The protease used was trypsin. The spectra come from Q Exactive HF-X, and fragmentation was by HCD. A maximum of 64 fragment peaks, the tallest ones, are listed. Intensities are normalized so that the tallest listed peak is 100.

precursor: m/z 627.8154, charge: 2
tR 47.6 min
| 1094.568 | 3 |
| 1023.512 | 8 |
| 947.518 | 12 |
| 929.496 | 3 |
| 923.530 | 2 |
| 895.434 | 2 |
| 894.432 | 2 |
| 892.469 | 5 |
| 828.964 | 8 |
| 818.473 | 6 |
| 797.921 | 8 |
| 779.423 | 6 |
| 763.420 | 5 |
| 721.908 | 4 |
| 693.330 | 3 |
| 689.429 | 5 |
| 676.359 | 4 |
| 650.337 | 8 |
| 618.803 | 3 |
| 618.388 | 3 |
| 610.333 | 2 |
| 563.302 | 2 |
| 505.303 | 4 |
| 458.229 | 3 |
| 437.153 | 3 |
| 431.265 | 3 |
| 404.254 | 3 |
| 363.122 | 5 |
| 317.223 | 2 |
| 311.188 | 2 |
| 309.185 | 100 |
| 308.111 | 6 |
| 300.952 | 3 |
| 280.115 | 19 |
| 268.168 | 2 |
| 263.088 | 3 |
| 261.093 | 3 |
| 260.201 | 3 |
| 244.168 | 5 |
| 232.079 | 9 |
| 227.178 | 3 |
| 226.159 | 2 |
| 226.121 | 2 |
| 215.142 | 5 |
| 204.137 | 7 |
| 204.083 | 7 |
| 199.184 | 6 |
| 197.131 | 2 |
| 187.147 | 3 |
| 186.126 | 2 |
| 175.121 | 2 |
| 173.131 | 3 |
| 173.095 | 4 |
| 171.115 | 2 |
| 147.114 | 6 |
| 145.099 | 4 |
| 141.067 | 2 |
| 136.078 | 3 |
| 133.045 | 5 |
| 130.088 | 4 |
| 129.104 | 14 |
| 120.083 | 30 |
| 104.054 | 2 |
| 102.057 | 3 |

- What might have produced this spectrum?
  C(cam)FEEALTGSLK
Confidence: 0.99

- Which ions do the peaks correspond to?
  102.057: immonium E, 120.083: immonium F, 129.104: y_1-H2O, 130.088: y_1-NH3, 133.045: a_1, 147.114: y_1, 260.201: y_2, 280.115: a_2, 308.111: b_2, 404.254: y_4, 437.153: b_3, 505.303: y_5, 618.388: y_6, 618.803: parent-H2O(2+), 689.429: y_7, 818.473: y_8, 929.496: y_9-H2O, 947.518: y_9